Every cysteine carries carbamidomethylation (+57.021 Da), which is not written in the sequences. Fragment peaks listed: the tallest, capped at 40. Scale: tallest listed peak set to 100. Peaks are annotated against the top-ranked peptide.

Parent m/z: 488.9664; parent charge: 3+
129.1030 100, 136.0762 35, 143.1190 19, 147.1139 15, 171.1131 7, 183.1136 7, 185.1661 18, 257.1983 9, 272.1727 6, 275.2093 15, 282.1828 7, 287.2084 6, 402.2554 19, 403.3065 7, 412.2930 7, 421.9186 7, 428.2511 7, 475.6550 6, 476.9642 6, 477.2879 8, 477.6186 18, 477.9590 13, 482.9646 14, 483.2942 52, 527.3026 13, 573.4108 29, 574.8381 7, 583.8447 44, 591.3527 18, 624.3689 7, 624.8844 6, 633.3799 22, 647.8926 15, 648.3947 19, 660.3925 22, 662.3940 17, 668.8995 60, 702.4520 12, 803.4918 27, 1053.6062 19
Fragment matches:
y1 +K 147.1139
y2 +K 275.2093
y3 +K 403.3065
y5 +GL 573.4108
y5++ 287.2084
y6 +E 702.4520
y7 +T 803.4918
y7++ 402.2554
y9 +SY 1053.6062
y9++ 527.3026
y10++ +I 583.8447
y11++ +V 633.3799
y12++ +A 668.8995
b4 412.2930
b6 +SY 662.3940
y1-H2O 129.1030
y2-H2O 257.1983
y10-H2O++ 574.8381
y11-H2O++ 624.3689
y12-NH3++ 660.3925
b2-NH3 183.1136
b3-NH3 282.1828
precursor-H2O+++ 482.9646
precursor-NH3+++ 483.2942
int AV-CO 143.1190
int AV 171.1131
int EGLK 428.2511
Y immonium 136.0762
ID: KAVISYTEGLKKK (almost certain)
PTMs: none
Molecular formula: C67H117N17O19
Calculated monoisotopic mass: 1463.8712 Da
Backbone bonds with an ion: 10 of 12
Organism: Homo sapiens
Measured neutral mass: 1463.877 Da
Order taken from the database: S5-Y6, G9-L10

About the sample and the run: Sample organism: Homo sapiens. Cleavage enzyme: trypsin. Fragmented by HCD.